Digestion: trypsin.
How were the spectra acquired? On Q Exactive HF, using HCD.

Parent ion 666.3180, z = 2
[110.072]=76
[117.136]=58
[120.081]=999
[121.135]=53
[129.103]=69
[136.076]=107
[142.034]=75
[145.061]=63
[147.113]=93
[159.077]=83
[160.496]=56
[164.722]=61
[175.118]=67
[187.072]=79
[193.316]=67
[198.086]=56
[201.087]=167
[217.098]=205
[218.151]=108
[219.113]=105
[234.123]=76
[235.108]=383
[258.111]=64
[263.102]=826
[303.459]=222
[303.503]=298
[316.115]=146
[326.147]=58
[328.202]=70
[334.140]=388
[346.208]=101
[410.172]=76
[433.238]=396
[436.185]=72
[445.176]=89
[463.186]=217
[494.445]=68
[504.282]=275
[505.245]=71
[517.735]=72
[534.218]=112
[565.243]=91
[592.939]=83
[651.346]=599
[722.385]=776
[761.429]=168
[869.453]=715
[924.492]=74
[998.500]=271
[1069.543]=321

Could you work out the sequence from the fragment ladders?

Since the precursor at m/z 666.3180 has charge 2+, its neutral mass is 1330.621 Da.

y ions, from the C-terminus, starting at water plus a proton (19.018):
y1 147.113: +128.095 = K
y2 218.151: +71.038 = A
y3 346.208: +128.057 = Q
y4 433.238: +87.030 = S
y5 504.282: +71.044 = A
y6 651.346: +147.064 = F
y7 722.385: +71.039 = A
y8 869.453: +147.068 = F
y9 998.500: +129.047 = E
y10 1069.543: +71.043 = A
Gap from the last y ion to MH+: 262.09 = perhaps D + F, or M + M (order unknown)

b ladder as read from the N-terminus, with a proton (1.007) as the base:
b2 263.102: +262.095 = perhaps D + F, or M + M (order unknown)
b3 334.140: +71.038 = A
b4 463.186: +129.046 = E

These singly charged ions give only part of the sequence: <262.095>AEFAFASQAK.

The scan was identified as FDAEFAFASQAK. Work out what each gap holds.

FD accounts for the 262.095 gap (calc. 262.095).
Peptide mass: 1330.619 Da (calculated).

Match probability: 99%
Interpreted peaks:
mz,ion
120.081,imm. F
129.103,y1-18
147.113,y1
159.077,AS internal
187.072,DA internal
201.087,AE internal
218.151,y2
219.113,FA internal
235.108,a2
263.102,b2
316.115,DAE internal
334.140,b3
346.208,y3
433.238,y4
445.176,b4-18
463.186,b4
504.282,y5
651.346,y6
722.385,y7
869.453,y8
998.500,y9
1069.543,y10